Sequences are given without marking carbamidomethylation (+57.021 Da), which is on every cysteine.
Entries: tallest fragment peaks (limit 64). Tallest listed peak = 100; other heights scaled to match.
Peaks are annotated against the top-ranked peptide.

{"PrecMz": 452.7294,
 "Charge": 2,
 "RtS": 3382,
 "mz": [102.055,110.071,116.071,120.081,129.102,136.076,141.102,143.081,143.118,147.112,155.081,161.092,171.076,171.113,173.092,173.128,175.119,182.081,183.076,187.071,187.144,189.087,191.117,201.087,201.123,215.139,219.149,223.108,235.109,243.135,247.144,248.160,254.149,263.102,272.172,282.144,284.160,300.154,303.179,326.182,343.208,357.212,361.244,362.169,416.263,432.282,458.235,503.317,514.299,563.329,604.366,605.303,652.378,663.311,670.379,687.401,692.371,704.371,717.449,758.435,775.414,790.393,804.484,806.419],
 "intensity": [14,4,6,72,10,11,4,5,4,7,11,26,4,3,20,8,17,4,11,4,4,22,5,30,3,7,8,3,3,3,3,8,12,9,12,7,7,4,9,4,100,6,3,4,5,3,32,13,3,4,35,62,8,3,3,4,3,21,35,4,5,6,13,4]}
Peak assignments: 175.119 [y1 +R], 343.208 [y3 +PA], 458.235 [y4 +D], 605.303 [y5 +F], 704.371 [y6 +V], 775.414 [y7 +A], 201.087 [b2 +EA], 300.154 [b3 +V], 326.182 [y3-NH3], 183.076 [b2-H2O], 282.144 [b3-H2O], 102.055 [a1], 173.092 [a2], 143.118 [int(AV-CO)], 171.113 [int(AV)], 219.149 [int(VF-CO)], 235.109 [int(FD-CO)], 247.144 [int(VF)], 263.102 [int(FD)], 362.169 [int(VFD)], 120.081 [imm F]
Rank 1: EAVFDPAR, probability 99%
Backbone bonds with an ion: 6 of 7
Further peaks fit a co-eluting peptide: TSLTAAITK, charge 2, m/z 453.27; its peaks: 147.112 [y1], 189.087 [b2], 248.160 [y2], 361.244 [y3], 432.282 [y4], 503.317 [y5], 604.366 [y6], 717.449 [y7], 804.484 [y8]

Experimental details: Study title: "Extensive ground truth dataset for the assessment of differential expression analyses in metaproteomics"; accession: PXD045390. Digestion: trypsin. The mass spectrometer used was Orbitrap Exploris 480, with HCD as the fragmentation method.